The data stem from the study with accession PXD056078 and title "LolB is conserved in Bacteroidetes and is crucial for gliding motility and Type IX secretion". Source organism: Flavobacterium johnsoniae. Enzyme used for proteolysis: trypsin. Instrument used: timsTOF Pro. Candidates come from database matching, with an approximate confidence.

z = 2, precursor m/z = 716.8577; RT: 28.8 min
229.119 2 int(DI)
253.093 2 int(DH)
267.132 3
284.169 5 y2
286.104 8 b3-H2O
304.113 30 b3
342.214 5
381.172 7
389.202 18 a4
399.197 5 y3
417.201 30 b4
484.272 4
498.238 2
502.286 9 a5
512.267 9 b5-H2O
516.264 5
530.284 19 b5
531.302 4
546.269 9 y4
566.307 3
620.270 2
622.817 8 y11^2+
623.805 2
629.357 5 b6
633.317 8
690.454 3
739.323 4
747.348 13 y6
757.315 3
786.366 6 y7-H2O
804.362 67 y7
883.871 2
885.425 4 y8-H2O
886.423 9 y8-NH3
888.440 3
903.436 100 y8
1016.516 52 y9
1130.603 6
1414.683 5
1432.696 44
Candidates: {"STDIIVGNSFDHK": "weak, 50%", "STDLIVGNSFDHK": "weak, 50%"}